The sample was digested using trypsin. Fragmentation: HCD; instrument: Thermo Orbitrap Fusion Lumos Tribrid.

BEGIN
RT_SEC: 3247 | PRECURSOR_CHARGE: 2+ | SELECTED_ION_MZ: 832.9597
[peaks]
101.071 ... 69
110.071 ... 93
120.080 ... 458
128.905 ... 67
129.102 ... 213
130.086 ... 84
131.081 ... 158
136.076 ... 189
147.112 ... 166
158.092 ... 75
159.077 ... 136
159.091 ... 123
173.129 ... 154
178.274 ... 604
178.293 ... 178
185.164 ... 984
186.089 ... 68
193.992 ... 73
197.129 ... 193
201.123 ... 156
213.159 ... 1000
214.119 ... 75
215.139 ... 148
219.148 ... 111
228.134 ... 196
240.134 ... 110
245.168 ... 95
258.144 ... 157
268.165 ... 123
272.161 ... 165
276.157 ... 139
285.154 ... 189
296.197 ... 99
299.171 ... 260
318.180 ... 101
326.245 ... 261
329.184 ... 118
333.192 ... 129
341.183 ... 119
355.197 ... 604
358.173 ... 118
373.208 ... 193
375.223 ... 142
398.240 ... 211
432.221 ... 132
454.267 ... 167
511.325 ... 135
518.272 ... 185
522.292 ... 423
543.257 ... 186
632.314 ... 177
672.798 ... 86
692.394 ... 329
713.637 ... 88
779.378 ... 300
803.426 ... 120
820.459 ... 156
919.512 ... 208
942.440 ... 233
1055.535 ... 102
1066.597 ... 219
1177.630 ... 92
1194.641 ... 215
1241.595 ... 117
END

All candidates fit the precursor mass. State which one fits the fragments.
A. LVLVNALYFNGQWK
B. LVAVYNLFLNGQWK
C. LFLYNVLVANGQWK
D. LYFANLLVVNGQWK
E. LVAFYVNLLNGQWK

A, which is LVLVNALYFNGQWK.

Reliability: almost certain
What each peak is:
147.112	y1
333.192	y2
518.272	y4
632.314	y5
779.378	y6
942.440	y7
1055.535	y8
213.159	b2
326.245	b3
129.102	y1-H2O
130.086	y1-NH3
185.164	a2
285.154	int VNA
299.171	int NAL
398.240	int LVNA
101.071	immonium Q
120.080	immonium F
136.076	immonium Y
159.091	immonium W
Likely co-fragmented peptide: SALTVQFVQGIFVEK/2 at m/z 833.46, with b2 159.077, b3 272.161, y2 276.157, b4 373.208, y3 375.223, y4 522.292, y6 692.394, y7 820.459, y9 1066.597